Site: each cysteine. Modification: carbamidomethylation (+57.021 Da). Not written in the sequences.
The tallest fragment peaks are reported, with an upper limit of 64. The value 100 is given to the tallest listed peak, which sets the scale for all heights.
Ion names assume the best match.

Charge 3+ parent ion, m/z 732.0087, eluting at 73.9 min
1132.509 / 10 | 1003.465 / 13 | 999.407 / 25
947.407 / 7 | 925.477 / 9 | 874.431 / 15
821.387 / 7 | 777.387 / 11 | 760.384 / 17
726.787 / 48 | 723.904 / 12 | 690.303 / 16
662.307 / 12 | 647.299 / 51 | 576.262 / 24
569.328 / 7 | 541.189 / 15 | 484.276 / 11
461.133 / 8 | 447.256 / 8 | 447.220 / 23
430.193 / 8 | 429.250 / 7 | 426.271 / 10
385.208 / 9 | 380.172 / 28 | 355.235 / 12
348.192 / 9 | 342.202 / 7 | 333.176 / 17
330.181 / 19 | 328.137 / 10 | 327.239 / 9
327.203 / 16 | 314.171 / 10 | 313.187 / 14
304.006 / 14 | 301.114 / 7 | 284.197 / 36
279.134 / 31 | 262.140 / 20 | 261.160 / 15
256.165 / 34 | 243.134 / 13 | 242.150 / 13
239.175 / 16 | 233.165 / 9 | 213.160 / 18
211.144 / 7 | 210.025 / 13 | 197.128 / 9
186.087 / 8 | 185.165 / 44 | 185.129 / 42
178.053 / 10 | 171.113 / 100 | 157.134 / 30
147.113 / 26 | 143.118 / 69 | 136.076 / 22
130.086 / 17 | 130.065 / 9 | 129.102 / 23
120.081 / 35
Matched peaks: 171.113 -> b2, 143.118 -> a2, 647.299 -> y6, 284.197 -> b3, 256.165 -> int AIA, 147.113 -> y1, 576.262 -> y5, 447.220 -> y4, 129.102 -> y1-H2O, 262.140 -> y2, 760.384 -> y7, 130.086 -> y1-NH3, 333.176 -> y3, 327.203 -> int AIAA, 874.431 -> y8, 1003.465 -> y9, 355.235 -> b4, 314.171 -> int LAE, 426.271 -> b5, 1132.509 -> y10, 327.239 -> a4, 430.193 -> y4-NH3, 342.202 -> int VLE, 947.407 -> y17-NH3++, 301.114 -> int NAD
Hits: {"VAIAALEVLEEENLAENADK plus an iron(III) ion in place of three protons (+52.911 Da), site not determined": "highly likely"}
Protein: Ornithine aminotransferase, mitochondrial (OAT, P04181)
Protein's organism: Homo sapiens

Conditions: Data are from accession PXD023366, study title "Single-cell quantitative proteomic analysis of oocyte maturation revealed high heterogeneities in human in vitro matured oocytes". Sample species: Homo sapiens. Experimental condition: material: oocyte (single cell); time: metaphase II; treatment: in vivo maturation. Proteolysis was carried out with trypsin. Fragment spectra were generated by HCD and measured on Q Exactive HF.